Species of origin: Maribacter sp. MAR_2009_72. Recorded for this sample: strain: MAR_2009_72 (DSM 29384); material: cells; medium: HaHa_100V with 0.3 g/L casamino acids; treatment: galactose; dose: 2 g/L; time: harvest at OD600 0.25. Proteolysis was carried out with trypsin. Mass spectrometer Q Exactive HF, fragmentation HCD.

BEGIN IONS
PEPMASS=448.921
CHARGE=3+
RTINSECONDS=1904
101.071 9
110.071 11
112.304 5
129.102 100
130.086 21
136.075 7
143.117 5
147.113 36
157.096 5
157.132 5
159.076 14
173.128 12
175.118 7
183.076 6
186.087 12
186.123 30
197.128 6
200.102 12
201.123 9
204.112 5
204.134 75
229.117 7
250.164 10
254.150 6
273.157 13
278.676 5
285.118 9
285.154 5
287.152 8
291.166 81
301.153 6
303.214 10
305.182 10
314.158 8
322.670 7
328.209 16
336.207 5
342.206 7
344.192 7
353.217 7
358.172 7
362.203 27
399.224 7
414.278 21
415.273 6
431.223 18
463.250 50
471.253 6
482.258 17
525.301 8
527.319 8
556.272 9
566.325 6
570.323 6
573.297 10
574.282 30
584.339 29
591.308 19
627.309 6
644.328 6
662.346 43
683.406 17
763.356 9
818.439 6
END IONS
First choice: GKDLLGVAQTGTGK (near certain, 99%)
Modifications: none; Formula: C57H101N17O20; Calculated mass: 1343.7409 Da; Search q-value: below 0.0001; Neutral mass: 1343.741 Da; Residues whose order the peaks leave open: G1-K2
Fragment matches: immonium Q (101.071), y1-H2O (129.102), y1-NH3 (130.086), y1 (147.113), int. GV (157.096), int. TG (159.076), b2 (186.123), int. AQ (200.102), int. DL-CO (201.123), y2 (204.134), int. DL (229.117), a3 (273.157), y6-H2O 2+ (287.152), b3 (301.153), y3 (305.182), y7-H2O 2+ (322.670), b7 2+ (342.206), y4-H2O (344.192), int. AQTG (358.172), y4 (362.203), int. DLLG (399.224), y5 (463.250), b5 (527.319), b6-H2O (566.325), y6-H2O (573.297), y6-NH3 (574.282), b6 (584.339), y6 (591.308), y7 (662.346), b7 (683.406), y9 (818.439)